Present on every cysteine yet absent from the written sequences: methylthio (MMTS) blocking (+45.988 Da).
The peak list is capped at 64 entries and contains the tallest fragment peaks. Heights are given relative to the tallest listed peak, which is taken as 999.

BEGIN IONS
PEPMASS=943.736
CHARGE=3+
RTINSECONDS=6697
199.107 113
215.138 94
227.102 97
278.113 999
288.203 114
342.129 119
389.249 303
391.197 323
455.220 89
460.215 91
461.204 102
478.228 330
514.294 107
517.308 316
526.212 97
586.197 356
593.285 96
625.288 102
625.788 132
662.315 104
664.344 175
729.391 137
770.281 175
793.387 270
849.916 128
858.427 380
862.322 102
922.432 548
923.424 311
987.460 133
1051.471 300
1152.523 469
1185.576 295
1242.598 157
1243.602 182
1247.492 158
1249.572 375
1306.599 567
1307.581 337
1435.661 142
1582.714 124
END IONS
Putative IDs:
* YNLSPSPEDEDFEGPTEEEM(+15.99)QTLR - 99%
Modifications: oxidation on M20
Elemental formula: C119H177N29O49S
Calculated monoisotopic mass: 2828.1971 Da
Share of listed intensity explained: 83%
Bond coverage: 15 of 23
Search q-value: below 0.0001
Taxon: Saccharomyces cerevisiae
Order not shown by the fragments: Y1-N2, P5-S6, P7-D11, F12-E13, L23-R24
Fragment ions: int PT at 199.107 | int TL at 215.138 | int PE at 227.102 | b2 at 278.113 | y2 at 288.203 | int PED at 342.129 | y3 at 389.249 | b3 at 391.197 | b4-H2O at 460.215 | b4-NH3 at 461.204 | b4 at 478.228 | y4 at 517.308 | int PSPED at 526.212 | int PEDED at 586.197 | y10²⁺ at 625.288 | y10²⁺ 13C at 625.788 | b6 at 662.315 | y5 at 664.344 | y6-CH4SO at 729.391 | y6 at 793.387 | y7-CH4SO at 858.427 | y7 at 922.432 | y8 at 1051.471 | y9 at 1152.523 | y10-CH4SO at 1185.576 | y11-CH4SO at 1242.598 | y11-CH4SO 13C at 1243.602 | b11 at 1247.492 | y10 at 1249.572 | y11 at 1306.599 | y13 at 1582.714

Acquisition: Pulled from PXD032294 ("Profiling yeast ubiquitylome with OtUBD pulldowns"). Species: Saccharomyces cerevisiae. Sample details: material: whole cell lysate, affinity pulldown eluate; medium: YPD; time: mid-exponential phase. Protease used: trypsin. Instrument for these spectra: Q Exactive.